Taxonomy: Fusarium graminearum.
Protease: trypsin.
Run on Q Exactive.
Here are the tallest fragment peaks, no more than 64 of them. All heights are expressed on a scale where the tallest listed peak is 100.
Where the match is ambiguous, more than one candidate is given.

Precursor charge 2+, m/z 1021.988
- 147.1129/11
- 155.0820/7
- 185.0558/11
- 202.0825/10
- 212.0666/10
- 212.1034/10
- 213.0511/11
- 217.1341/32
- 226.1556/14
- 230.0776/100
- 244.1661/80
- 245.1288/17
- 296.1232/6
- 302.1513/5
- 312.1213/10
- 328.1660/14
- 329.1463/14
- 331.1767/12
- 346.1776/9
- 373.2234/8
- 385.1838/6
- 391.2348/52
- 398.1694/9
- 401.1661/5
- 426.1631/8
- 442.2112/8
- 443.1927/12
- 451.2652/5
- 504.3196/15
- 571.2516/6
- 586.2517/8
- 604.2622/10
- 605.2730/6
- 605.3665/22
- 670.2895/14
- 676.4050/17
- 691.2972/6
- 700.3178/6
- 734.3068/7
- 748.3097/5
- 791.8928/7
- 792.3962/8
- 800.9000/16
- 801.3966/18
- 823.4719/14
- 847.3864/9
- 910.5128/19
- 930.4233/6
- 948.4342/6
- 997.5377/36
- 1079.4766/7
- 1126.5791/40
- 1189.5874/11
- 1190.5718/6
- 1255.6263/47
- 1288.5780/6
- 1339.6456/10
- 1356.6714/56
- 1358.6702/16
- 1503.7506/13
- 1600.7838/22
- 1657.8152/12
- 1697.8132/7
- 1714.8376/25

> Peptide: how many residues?
19 amino acid residues.

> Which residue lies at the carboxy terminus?
Lysine, K.

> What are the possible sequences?
DNVGGPFTEESSFATLFPK
Probability correct: 0.99

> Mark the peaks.
230.0776 [b2], 244.1661 [y2], 1356.6714 [y12], 391.2348 [y3], 1255.6263 [y11], 1126.5791 [y10], 997.5377 [y9], 217.1341 [int(PF-CO)], 1714.8376 [y16], 1600.7838 [y14], 605.3665 [y5], 910.5128 [y8], 801.3966 [y14^2 13C], 676.4050 [y6], 245.1288 [int(PF)], 800.9000 [y14^2], 504.3196 [y4], 823.4719 [y7], 329.1463 [b3], 670.2895 [b7-NH3], 226.1556 [y2-H2O], 328.1660 [int(PFT-H2O)], 1503.7506 [y13], 1657.8152 [y15], 443.1927 [b5], 147.1129 [y1], 213.0511 [b2-NH3], 202.0825 [a2], 212.1034 [int(GGP)], 1339.6456 [y12-NH3], 312.1213 [b3-NH3], 212.0666 [b2-H2O], 604.2622 [int(PFTEE)], 346.1776 [int(PFT)], 426.1631 [b5-NH3], 792.3962 [y14-H2O^2 13C], 373.2234 [y3-H2O], 1697.8132 [y16-NH3], 155.0820 [int(GP)], 791.8928 [y14-H2O^2], 691.2972 [int(PFTEES)], 302.1513 [int(GPF)]

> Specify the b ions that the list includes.
b2, b3 and b5.

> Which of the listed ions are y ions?
y1, y2, y3, y4, y5, y6, y7, y8, y9, y10, y11, y12, y13, y14, y15 and y16.

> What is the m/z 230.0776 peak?
Identity of m/z 230.0776: b2 - the first 2 residues (DN), charge 1+.

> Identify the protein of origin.
KRR-R motif-containing protein 1 (FUG_LOCUS356188, A0A4E9DVT4, Gibberella zeae), residues 134 to 152.